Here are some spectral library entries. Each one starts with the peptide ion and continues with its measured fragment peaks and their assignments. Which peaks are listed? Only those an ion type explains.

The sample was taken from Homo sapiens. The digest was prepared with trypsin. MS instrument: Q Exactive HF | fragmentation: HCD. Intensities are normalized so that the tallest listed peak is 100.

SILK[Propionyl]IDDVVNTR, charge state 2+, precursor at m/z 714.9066
```
173.1288=37 (a2+)
175.1192=18 (y1+)
201.1237=41 (b2+)
270.2176=11 (int(LK[Propionyl]-CO))
296.1955=16 (b3-H2O+)
298.2126=37 (int(LK[Propionyl]))
314.2078=11 (b3+)
390.2106=7 (y3+)
411.2977=8 (int(ILK[Propionyl]))
480.3192=5 (b4-H2O+)
489.2769=6 (y4+)
498.3290=16 (b4+)
558.3099=5 (y9++)
588.3465=26 (y5+)
703.3772=24 (y6+)
801.3750=5 (y7-NH3+)
818.4014=96 (y7+)
931.4859=100 (y8+)
1115.6023=24 (y9+)
1228.6859=12 (y10+)
```
Confidence: probable, 90%

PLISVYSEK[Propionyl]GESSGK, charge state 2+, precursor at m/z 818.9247
```
129.1028=6 (y1-H2O+)
130.0865=2 (y1-NH3+)
136.0759=4 (imm Y)
147.1132=4 (y1+)
183.1497=69 (a2+)
201.1238=4 (int(IS))
204.1347=6 (y2+)
211.1445=100 (b2+)
291.1679=5 (y3+)
296.2339=2 (a3+)
324.2285=22 (b3+)
371.1932=4 (int(EK[Propionyl]G))
378.1991=15 (y4+)
383.2663=3 (a4+)
393.2504=18 (b4-H2O+)
401.2022=2 (int(SEK[Propionyl]))
411.2609=15 (b4+)
492.3188=11 (b5-H2O+)
507.2441=5 (y5+)
510.3271=4 (b5+)
564.2638=29 (y6+)
645.4006=2 (a6+)
673.3908=3 (b6+)
748.3835=17 (y7+)
809.9202=3 (precursor-H2O++)
859.4139=3 (y8-H2O+)
877.4276=12 (y8+)
946.4438=5 (y9-H2O+)
964.4595=36 (y9+)
1127.5234=63 (y10+)
1226.5901=18 (y11+)
1295.6099=5 (y12-H2O+)
1313.6249=51 (y12+)
1408.7042=3 (y13-H2O+)
1426.7108=28 (y13+)
```
Confidence: probable, 90%

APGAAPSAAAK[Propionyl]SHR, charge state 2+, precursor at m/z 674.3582
```
110.0716=2 (imm H)
141.1030=9 (a2+)
155.0825=5 (int(PG))
169.0976=5 (b2+)
175.1198=6 (y1+)
200.1026=1 (int(GAA))
226.1192=24 (b3+)
269.1612=16 (a4+)
297.1566=39 (b4+)
327.1679=1 (int(AAPS))
340.1992=22 (a5+)
368.1938=26 (b5+)
398.2042=1 (int(PSAAA))
398.7285=1 (y7++)
399.2086=3 (y3+)
490.7679=16 (y9++)
526.2863=7 (y10++)
583.3331=3 (y4+)
590.3183=1 (y12++)
638.8445=12 (y13++)
654.3690=5 (y5+)
665.3529=3 (precursor-H2O++)
725.4064=7 (y6+)
796.4443=5 (y7+)
883.4797=7 (y8+)
962.5195=2 (y9-H2O+)
963.5114=3 (y9-NH3+)
980.5305=100 (y9+)
1051.5691=18 (y10+)
1122.6107=2 (y11+)
1179.6305=11 (y12+)
```
Confidence: probable, 90%

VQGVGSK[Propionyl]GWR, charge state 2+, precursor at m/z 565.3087
```
84.0453=4 (imm Q-NH3)
101.0716=3 (imm Q)
158.0929=3 (y1-NH3+)
175.1196=13 (y1+)
186.0884=4 (int(QG))
200.1405=3 (a2+)
211.1082=17 (b2-NH3+)
214.1182=3 (int(GVG))
228.1351=29 (b2+)
268.1308=4 (b3-NH3+)
285.1564=20 (b3+)
361.2024=5 (y2+)
418.2207=9 (y3+)
506.7710=19 (y9-H2O++)
602.3394=5 (y4+)
689.3718=8 (y5+)
746.3951=50 (y6+)
845.4668=11 (y7+)
884.4673=3 (y8-H2O+)
902.4865=100 (y8+)
1013.5185=7 (y9-NH3+)
1030.5461=5 (y9+)
```
Confidence: probable, 90%